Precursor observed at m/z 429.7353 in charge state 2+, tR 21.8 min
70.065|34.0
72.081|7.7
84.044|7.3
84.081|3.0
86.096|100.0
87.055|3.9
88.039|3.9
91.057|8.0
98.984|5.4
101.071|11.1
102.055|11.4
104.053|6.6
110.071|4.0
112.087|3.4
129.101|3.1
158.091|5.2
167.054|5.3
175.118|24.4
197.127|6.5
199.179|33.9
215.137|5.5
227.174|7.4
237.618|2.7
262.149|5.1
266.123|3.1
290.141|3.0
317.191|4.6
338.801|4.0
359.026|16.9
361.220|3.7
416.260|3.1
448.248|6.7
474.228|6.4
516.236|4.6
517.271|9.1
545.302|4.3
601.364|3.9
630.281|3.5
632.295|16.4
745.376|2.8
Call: LLDAEAAR
Estimated confidence: 99%
Other candidates: none close
PTMs: none
Calculated monoisotopic mass: 857.4607 Da
Error: -5.4 ppm
Explained intensity: 57%
Backbone bonds with an ion: 5 of 7
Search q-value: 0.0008
Protein: Putative Efflux transporter, membrane fusion protein (NITMOv2_4292, A0A0K2GIH5)
Location: 271-278
Observed mass: 857.456 Da
Order taken from the database: A4-E5
Ion assignments: y1 +R (175.118), y3 +AA (317.191), y5 +AE (517.271), y6 +D (632.295), y7 +L (745.376), b2 +LL (227.174), y1-NH3 (158.091), a2 (199.179), imm(E-H2O) (84.044), imm(L/I) (86.096), imm(D) (88.039), imm(E) (102.055), imm(R-NH3) (112.087)

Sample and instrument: The biological source of the sample is Nitrospira moscoviensis. Sample details: run type: fraction series; strain: M-1; genome: NZ_CP011801.1; material: cells; medium: NOB mineral salts medium with nitrite; setting: membrane bioreactor, steady state; extract: soluble protein fraction, high pH reversed-phase fractionated; fraction: high pH fraction 1. The protein sample was treated with trypsin for digestion. Acquisition instrument: Q Exactive.